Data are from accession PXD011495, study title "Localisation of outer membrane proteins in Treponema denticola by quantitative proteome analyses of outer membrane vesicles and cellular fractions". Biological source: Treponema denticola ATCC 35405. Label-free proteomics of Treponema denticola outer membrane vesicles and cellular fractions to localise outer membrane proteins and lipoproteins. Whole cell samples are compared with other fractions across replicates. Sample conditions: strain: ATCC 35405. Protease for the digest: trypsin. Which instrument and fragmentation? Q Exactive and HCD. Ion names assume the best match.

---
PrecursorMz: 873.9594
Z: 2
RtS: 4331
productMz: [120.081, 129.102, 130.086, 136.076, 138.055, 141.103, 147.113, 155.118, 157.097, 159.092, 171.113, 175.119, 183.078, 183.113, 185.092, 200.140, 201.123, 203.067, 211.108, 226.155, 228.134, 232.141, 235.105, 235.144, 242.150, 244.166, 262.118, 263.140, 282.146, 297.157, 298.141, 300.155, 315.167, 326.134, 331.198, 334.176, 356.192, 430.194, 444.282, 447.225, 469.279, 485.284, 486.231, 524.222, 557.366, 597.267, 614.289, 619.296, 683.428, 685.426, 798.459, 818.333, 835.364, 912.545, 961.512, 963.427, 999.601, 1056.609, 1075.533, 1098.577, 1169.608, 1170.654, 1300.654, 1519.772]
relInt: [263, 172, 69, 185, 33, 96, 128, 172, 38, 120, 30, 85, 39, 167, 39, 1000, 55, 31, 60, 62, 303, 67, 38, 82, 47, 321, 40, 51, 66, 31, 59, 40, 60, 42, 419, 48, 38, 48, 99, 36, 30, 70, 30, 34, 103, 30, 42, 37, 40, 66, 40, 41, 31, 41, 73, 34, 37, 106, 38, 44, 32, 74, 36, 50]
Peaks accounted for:
- 147.113: y1
- 244.166: y2
- 331.198: y3
- 444.282: y4
- 557.366: y5
- 685.426: y6
- 912.545: y8
- 1056.609: y10
- 1170.654: y11
- 1519.772: y14
- 228.134: b2
- 315.167: b3
- 430.194: b4
- 835.364: b8
- 129.102: y1-H2O
- 130.086: y1-NH3
- 226.155: y2-H2O
- 211.108: b2-NH3
- 297.157: b3-H2O
- 298.141: b3-NH3
- 818.333: b8-NH3
- 200.140: a2
- 157.097: int(SP-CO)
- 183.113: int(IS-H2O)
- 185.092: int(SP)
- 201.123: int(IS)
- 203.067: int(SD)
- 242.150: int(LQ)
- 262.118: int(FN)
- 356.192: int(NLQ)
- 469.279: int(NLQI)
- 120.081: imm(F)
Proposed peptides:
1) NISDFNGSNLQIISPK: 0.99
Monoisotopic mass: 1745.8948 Da | Mass error: +5.4 ppm | Bond coverage: 12 of 15 | Protein: PIN domain protein (TDE_0698, Q73PU8) | Position in protein: 114-129 | Precursor neutral mass: 1745.904 Da